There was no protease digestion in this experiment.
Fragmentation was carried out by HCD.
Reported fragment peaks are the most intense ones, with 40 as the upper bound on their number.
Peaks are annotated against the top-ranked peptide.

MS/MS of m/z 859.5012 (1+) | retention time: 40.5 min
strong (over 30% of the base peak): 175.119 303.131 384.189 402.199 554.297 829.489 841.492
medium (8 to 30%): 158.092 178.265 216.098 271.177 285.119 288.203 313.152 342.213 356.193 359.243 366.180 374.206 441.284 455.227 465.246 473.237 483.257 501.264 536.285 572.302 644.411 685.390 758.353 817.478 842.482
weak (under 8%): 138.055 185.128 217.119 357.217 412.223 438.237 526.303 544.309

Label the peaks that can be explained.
{"175.119": "y1+", "185.128": "AI internal", "216.098": "b3+", "285.119": "b4-H2O+", "288.203": "y2+", "303.131": "b4+", "359.243": "y3+", "374.206": "a5+", "384.189": "b5-H2O+", "402.199": "b5+", "441.284": "y4-NH3+", "483.257": "b6-H2O+", "501.264": "b6+", "544.309": "a7+", "554.297": "b7-H2O+", "572.302": "b7+", "644.411": "y6+", "685.390": "b8+", "841.492": "precursor-H2O+", "842.482": "precursor-NH3+"}

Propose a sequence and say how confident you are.
SGASVVAIR 0.99